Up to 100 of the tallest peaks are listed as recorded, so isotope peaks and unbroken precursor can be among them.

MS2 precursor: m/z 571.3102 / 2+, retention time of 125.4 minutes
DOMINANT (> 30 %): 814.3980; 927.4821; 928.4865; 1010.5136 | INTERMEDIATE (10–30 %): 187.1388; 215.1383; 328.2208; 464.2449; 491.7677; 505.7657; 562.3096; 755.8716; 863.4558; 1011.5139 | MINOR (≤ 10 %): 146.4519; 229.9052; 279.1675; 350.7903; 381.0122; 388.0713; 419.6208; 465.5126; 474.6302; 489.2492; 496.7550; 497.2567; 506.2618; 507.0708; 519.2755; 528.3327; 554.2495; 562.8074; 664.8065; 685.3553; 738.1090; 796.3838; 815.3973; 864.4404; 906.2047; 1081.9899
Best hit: TLLEKDYFL [99%]
Modified residues: none; Formula: C55H84N10O16; Bond coverage: 5 of 8; Taxon: Homo sapiens; Measured neutral mass: 1140.606 Da
Matched peaks:
b2: 215.1383
y2: 279.1675
b3: 328.2208
y7++: 464.2449
b8-H2O++: 496.7550
b8-H2O++ iso1: 497.2567
b8++: 505.7657
precursor-H2O++: 562.3096
precursor-H2O++ iso1: 562.8074
y5: 685.3553
y6-H2O: 796.3838
y6: 814.3980
y6 iso1: 815.3973
b7: 863.4558
y7: 927.4821
y7 iso1: 928.4865
b8: 1010.5136
b8 iso1: 1011.5139

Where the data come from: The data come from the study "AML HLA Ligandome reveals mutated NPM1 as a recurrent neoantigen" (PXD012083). Sample source (organism): Homo sapiens. Sample details: material: peripheral blood mononuclear cells; clinical group: acute myeloid leukemia; extract: HLA-bound peptides (immunoprecipitation). A protease was not used on the sample before the peptides were measured. Ions fragmented via CID.